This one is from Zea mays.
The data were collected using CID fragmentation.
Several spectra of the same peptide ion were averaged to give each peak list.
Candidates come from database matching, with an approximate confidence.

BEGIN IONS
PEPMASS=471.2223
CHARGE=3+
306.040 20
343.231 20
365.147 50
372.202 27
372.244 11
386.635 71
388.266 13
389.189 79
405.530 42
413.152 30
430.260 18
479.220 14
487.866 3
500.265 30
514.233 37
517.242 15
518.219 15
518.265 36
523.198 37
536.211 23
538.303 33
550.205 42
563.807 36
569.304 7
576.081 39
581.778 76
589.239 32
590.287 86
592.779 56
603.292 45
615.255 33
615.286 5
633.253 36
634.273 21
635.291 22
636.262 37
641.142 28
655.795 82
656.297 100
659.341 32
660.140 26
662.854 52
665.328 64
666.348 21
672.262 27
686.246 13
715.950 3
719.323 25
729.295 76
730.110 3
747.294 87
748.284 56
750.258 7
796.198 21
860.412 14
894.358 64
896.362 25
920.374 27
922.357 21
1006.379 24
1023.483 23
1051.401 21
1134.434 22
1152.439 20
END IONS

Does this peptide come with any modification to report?
No, there is none to report.

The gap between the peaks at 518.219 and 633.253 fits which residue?
Taking the difference yields 115.034, in agreement with aspartate (D), residue mass 115.027.

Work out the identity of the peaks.
518.27 y4, 665.33 y5 +F, 590.29 y10++, 655.80 y11++ +M, 389.19 b3 +TMR, 518.22 b4 +E, 633.25 b5 +D, 747.29 b7 +GG, 894.36 b8 +F, 1152.44 b10 +EE, 372.20 y3-NH3, 500.27 y4-H2O, 615.26 b5-H2O, 672.26 b6-H2O, 729.30 b7-H2O, 365.15 b7-H2O++, 1006.38 b9-NH3, 1134.43 b10-H2O, 656.30 y11++ isotope

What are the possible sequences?
TMREDGGFEEIK
Conf.: very strong

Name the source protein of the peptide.
Glutamine synthetase, chloroplastic (GLN2, P25462), residues 307 to 318.

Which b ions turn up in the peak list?
b3, b4, b5, b7, b8 and b10.

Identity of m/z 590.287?
The signal at m/z 590.287 corresponds to y10++, namely the last 10 residues (REDGGFEEIK), charge 2+.